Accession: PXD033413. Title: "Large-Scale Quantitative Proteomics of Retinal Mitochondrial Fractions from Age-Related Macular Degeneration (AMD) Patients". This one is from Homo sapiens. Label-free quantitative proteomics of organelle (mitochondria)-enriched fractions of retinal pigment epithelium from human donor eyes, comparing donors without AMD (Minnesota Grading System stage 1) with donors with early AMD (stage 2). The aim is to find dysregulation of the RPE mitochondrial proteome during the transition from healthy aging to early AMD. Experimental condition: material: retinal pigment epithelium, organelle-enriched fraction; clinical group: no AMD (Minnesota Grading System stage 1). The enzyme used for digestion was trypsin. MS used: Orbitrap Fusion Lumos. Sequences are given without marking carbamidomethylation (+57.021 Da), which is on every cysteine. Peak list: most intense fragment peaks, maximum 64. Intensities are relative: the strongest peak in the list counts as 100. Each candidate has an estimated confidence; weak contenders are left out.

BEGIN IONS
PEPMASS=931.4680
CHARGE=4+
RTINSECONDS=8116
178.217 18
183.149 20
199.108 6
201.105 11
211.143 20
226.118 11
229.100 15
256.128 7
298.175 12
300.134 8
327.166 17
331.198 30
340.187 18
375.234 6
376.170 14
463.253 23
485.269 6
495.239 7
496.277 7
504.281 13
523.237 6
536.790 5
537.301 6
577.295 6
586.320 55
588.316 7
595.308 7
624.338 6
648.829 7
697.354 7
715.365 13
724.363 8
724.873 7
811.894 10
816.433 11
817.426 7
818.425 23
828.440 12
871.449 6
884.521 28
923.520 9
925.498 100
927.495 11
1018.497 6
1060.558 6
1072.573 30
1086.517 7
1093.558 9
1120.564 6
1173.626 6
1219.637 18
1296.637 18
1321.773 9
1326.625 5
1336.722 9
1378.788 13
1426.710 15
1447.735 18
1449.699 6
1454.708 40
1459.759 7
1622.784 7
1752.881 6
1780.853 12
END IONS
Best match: SAPLYQRPGYYSAPQTPLSPTPMFFPLEPSAPSK (90%)
Modifications: none
Molecular formula: C174H256N40O49S
Calculated monoisotopic mass: 3721.8491 Da
Bonds covered: 13 of 33
Residues whose order the peaks leave open: S1-P3, L4-R7, P8-Y11, S12-A13, P14-T16, P17-T21, P22-M23, P29-A31, P32-K34
Ion assignments:
183.149	int PL-CO
199.108	int TP
201.105	int PM-CO
211.143	int PL
226.118	int PQ
229.100	int PM
256.128	b3
298.175	int PLS
327.166	int PQT
331.198	y3
340.187	int PLE
376.170	int PMF
463.253	y9++
496.277	int PLSPT
523.237	int PMFF
536.790	y10++
537.301	int PQTPL
586.320	y6
595.308	int PLEPSA
624.338	int PQTPLS
648.829	b11++
697.354	y7-H2O
715.365	y7
724.363	y13++
816.433	b7
828.440	y8
925.498	y9
1072.573	y10
1219.637	y11
1296.637	b11
1426.710	a13
1447.735	y13
1454.708	b13
1752.881	a16
1780.853	b16